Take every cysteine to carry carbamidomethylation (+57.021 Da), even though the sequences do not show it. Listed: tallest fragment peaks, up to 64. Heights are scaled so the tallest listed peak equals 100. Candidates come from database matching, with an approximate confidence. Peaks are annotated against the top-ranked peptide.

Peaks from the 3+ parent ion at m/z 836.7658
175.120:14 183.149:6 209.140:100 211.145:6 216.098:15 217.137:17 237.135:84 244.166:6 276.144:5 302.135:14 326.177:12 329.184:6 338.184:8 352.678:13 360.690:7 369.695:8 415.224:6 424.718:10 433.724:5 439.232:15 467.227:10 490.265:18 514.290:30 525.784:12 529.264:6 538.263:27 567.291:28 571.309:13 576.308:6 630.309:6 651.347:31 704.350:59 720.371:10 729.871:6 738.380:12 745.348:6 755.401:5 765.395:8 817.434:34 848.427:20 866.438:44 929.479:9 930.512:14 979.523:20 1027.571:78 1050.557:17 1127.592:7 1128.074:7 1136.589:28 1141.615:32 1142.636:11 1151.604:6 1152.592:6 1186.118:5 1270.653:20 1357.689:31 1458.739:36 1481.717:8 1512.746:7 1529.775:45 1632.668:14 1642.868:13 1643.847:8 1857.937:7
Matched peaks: [(175.120, "y1"), (439.232, "y3"), (567.291, "y4"), (704.350, "y5"), (352.678, "y5 2+"), (817.434, "y6"), (930.512, "y7"), (1027.571, "y8"), (514.290, "y8 2+"), (1141.615, "y9"), (571.309, "y9 2+"), (1270.653, "y10"), (1357.689, "y11"), (1458.739, "y12"), (729.871, "y12 2+"), (1529.775, "y13"), (765.395, "y13 2+"), (1642.868, "y14"), (1857.937, "y16"), (929.479, "y16 2+"), (1136.589, "y20 2+"), (1186.118, "y21 2+"), (237.135, "b2"), (338.184, "b3"), (467.227, "b4"), (538.263, "b5"), (651.347, "b6"), (326.177, "b6 2+"), (738.380, "b7"), (369.695, "b7 2+"), (866.438, "b8"), (433.724, "b8 2+"), (979.523, "b9"), (490.265, "b9 2+"), (1050.557, "b10"), (525.784, "b10 2+"), (1151.604, "b11"), (576.308, "b11 2+"), (1481.717, "b14"), (1512.746, "y13-NH3"), (1128.074, "y20-NH3 2+"), (720.371, "b7-H2O"), (360.690, "b7-H2O 2+"), (848.427, "b8-H2O"), (424.718, "b8-H2O 2+"), (209.140, "a2"), (183.149, "internal-PL-CO"), (211.145, "internal-PL"), (216.098, "internal-SQ"), (302.135, "internal-TEA"), (329.184, "internal-LSQ")]
Peptide: HVTEALSQIATSENPLLHQYTR, near certain, 99%
Chemical formula: C109H174N32O36; Theoretical neutral mass: 2507.2769 Da; Mass error: -0.5 ppm; Backbone bonds with an ion: 20 of 21; Measured neutral mass: 2507.276 Da; Residues the ladder does not order: Y20-T21

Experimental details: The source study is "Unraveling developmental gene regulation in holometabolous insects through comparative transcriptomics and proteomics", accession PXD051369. Species: Bombyx mori. Sample conditions: material: whole animal; time: pupa, day 3 post-pupation; stage: pupa. Proteins were digested with trypsin. Instrument: Orbitrap Exploris 480 (fragmentation by HCD).